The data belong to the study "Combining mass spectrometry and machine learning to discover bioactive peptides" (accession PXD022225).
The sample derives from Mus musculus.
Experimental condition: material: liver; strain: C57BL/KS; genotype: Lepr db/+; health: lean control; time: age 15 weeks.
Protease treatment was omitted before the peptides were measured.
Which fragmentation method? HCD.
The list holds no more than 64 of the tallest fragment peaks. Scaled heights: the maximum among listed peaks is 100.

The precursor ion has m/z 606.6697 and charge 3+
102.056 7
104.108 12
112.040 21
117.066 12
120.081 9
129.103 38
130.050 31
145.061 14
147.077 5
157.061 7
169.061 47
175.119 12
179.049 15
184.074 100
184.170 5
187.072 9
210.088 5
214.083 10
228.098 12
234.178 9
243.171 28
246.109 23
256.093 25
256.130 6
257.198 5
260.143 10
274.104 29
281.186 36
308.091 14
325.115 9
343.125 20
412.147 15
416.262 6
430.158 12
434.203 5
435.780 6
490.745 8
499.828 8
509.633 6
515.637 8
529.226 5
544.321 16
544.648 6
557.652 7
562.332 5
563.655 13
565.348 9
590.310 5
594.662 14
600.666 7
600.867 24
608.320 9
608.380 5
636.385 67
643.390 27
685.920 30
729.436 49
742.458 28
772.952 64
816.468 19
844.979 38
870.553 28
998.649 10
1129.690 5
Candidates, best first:
- (+42.01)-SGSSSVAAMKKVVQQLR, probability 99%
Mods: acetylation on the N-terminus
Mass error: +2.4 ppm
Explained intensity: 64%
Bonds covered: 15 of 16
Protein: Guanine nucleotide-binding protein G(I)/G(S)/G(O) subunit gamma-5 (Gng5, Q80SZ7)
Position in protein: 2-18
Measured neutral mass: 1816.987 Da
Order not shown by the fragments: Q15-L16
Ion assignments:
y1 +R 175.119
y3 +QL 416.262
y4 +Q 544.321
y5 +V 643.390
y6 +V 742.458
y7 +K 870.553
y7²⁺ 435.780
y8 +K 998.649
y8²⁺ 499.828
y9 +M 1129.690
y9²⁺ 565.348
y10²⁺ +A 600.867
y11²⁺ +A 636.385
y12²⁺ +V 685.920
y13²⁺ +S 729.436
y14²⁺ +S 772.952
y14³⁺ 515.637
y15²⁺ +S 816.468
y15³⁺ 544.648
y16²⁺ +G 844.979
y16³⁺ 563.655
b1 +(+42.01)-S 130.050
b2 +G 187.072
b3 +S 274.104
b2-H2O 169.061
b3-H2O 256.093
b4-H2O 343.125
b5-H2O 430.158
b6-H2O 529.226
a1 102.056
a3 246.109
precursor-H2O³⁺ 600.666
int. GS-CO 117.066
int. GS 145.061
int. KK 257.198
int. MK 260.143